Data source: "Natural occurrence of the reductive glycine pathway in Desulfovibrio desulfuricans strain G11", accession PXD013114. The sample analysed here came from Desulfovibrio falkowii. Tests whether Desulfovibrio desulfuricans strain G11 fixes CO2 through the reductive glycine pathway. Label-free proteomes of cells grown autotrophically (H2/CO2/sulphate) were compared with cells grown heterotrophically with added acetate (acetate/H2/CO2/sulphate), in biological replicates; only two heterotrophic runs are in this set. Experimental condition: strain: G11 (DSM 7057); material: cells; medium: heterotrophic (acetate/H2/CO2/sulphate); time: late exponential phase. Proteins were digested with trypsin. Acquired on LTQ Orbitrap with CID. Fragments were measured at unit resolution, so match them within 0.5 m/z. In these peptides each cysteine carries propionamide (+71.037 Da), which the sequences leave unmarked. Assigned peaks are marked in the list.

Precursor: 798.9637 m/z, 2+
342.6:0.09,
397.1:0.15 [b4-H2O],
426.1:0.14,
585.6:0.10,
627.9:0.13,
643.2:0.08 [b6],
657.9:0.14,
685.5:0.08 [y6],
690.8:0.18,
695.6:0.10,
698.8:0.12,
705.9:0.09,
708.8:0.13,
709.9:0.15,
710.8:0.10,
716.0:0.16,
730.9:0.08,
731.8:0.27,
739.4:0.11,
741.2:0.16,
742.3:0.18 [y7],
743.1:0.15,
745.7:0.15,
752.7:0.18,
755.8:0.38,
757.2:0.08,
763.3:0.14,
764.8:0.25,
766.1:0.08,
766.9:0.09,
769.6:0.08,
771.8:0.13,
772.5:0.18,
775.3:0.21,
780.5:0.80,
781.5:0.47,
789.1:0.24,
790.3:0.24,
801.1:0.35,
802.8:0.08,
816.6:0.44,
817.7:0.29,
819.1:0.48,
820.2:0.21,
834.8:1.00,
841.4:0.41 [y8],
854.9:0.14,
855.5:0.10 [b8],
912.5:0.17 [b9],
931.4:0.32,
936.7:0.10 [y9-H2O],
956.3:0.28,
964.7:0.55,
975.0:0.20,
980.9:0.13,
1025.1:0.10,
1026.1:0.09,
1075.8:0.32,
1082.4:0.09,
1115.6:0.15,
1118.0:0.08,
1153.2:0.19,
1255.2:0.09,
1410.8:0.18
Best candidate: VGEEVEIVGIKPTVK
Confidence: 90%
Elemental formula: C72H125N17O23
Intensity explained: 10%
Bonds covered: 4 of 14
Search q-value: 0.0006
Protein's organism: Desulfovibrio falkowii
Measured neutral mass: 1595.913 Da